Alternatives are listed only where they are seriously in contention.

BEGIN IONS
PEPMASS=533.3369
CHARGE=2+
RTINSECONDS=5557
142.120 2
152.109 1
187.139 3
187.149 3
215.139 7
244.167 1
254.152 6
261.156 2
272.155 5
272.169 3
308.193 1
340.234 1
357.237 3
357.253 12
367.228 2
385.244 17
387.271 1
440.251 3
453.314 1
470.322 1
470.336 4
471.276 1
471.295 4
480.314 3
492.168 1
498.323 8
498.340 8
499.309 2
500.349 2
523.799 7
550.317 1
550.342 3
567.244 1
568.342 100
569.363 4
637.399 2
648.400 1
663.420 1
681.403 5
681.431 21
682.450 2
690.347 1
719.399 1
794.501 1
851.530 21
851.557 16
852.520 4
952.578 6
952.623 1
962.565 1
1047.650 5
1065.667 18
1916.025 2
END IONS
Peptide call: LTGLIPPLGGK (prob. 0.99)
Elemental formula: C50H88N12O13
Precursor error: -0.1 ppm
Intensity explained: 67%
Cleavages seen: 7 of 10
Taxon: Fasciola hepatica
Measured neutral mass: 1064.659 Da
Annotation:
215.139 b2
244.167 a3
254.152 b3-H2O
261.156 y3
272.155 b3
308.193 internal IPP
367.228 b4-H2O
385.244 b4
471.295 y5
480.314 b5-H2O
498.323 b5
568.342 y6
681.431 y7
794.501 y8
851.530 y9
952.578 y10
1065.667 parent

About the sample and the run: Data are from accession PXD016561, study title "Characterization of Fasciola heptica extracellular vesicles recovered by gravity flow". The sample comes from Fasciola hepatica. The study characterises the protein cargo of extracellular vesicles released in vitro by adult Fasciola hepatica and isolated by a gravity flow dialysis method, comparing it with vesicles from differential centrifugation, and tests their immunomodulatory effects on murine dendritic cells. The deposited data are a shotgun proteomics identification of the gravity-flow vesicles. Conditions of this sample: material: extracellular vesicles from excretory-secretory products; time: adult stage, 5 h culture; extract: gravity flow dialysis isolation. For digestion, trypsin was used.